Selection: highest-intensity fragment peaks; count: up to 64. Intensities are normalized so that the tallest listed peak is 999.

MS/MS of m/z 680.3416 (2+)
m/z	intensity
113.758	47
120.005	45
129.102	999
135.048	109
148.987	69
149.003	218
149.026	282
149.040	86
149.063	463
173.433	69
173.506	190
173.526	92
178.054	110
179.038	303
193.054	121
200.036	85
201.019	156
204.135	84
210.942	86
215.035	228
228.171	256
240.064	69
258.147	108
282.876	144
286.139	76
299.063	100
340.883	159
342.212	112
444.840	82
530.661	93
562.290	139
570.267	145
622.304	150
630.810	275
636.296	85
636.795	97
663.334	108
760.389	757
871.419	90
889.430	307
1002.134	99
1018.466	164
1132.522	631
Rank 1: VKNEEPTTQEGK (prob. 0.99)
Modified residues: none; Calculated mass: 1358.6678 Da; Precursor mass error: +0.6 ppm; Cleavages seen: 8 of 11; From protein: Cytospin-B (SPECC1, Q5M775); Precursor neutral mass: 1358.669 Da; Order not shown by the fragments: T8-E10, G11-K12
Explained peaks:
113.758	47	none
120.005	45	none
129.102	999	y1-H2O+
135.048	109	none
148.987	69	none
149.003	218	none
149.026	282	none
149.040	86	none
149.063	463	none
173.433	69	none
173.506	190	none
173.526	92	none
178.054	110	none
179.038	303	none
193.054	121	none
200.036	85	none
201.019	156	none
204.135	84	y2+
210.942	86	none
215.035	228	none
228.171	256	b2+
240.064	69	none
258.147	108	none
282.876	144	none
286.139	76	none
299.063	100	none
340.883	159	none
342.212	112	b3+
444.840	82	none
530.661	93	none
562.290	139	y5+
570.267	145	b10-NH3++
622.304	150	y11-NH3++
630.810	275	y11++
636.296	85	none
636.795	97	none
663.334	108	y6+
760.389	757	y7+
871.419	90	y8-H2O+
889.430	307	y8+
1002.134	99	none
1018.466	164	y9+
1132.522	631	y10+

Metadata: The sample was sourced from Homo sapiens. Recorded for this sample: material: immortalized podocytes, streptavidin pulldown; treatment: BioID bait Cdc42; genotype: wild type. The proteins were cleaved with trypsin. The spectra were recorded on Orbitrap Fusion.